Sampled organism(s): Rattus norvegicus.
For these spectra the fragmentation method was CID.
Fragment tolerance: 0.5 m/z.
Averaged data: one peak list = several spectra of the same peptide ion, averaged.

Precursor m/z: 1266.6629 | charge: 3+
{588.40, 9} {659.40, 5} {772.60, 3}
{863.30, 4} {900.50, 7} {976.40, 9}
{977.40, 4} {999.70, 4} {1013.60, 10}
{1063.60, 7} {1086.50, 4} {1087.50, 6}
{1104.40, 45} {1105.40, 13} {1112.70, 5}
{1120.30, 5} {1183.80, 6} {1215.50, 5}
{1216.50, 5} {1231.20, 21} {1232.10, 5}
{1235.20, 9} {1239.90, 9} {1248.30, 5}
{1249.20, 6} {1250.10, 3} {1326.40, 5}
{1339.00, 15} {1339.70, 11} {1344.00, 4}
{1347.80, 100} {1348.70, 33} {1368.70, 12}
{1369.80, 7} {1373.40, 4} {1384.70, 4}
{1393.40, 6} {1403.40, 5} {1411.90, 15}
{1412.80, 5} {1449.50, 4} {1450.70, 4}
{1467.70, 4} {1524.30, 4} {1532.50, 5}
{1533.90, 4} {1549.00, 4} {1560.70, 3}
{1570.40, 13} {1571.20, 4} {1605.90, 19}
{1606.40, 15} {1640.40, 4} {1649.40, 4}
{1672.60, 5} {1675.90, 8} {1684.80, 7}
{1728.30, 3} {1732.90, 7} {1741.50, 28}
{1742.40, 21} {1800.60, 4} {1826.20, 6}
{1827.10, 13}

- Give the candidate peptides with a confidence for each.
  MLVDFEQLQPGDSVIQNASNSGVGQAVIQIASALGLK
Confidence: 99%
Other contenders: nothing close

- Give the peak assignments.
  y6 588.40
y7 659.40
b7 863.30
y9 900.50
b8 976.40
b8 M+1 977.40
y21(2+) 999.70
y10 1013.60
y22(2+) 1063.60
b9-H2O 1086.50
b9-NH3 1087.50
b9 1104.40
b9 M+1 1105.40
y11 1112.70
y23(2+) 1120.30
y12 1183.80
b23(2+) 1215.50
b24-H2O(2+) 1235.20
y28-H2O(2+) or y28-NH3(2+) 1339.00
y28(2+) 1347.80
y14 1368.70
y14 M+1 1369.80
y29(2+) 1411.90
y31(2+) 1532.50
b30(2+) 1570.40
b31(2+) 1605.90
b32-H2O(2+) 1640.40
b32(2+) 1649.40
b33-H2O(2+) 1675.90
b33(2+) 1684.80
b34(2+) 1741.50

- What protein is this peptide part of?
  Enoyl-[acyl-carrier-protein] reductase, mitochondrial (Mecr, Q9Z311), residues 174 to 210.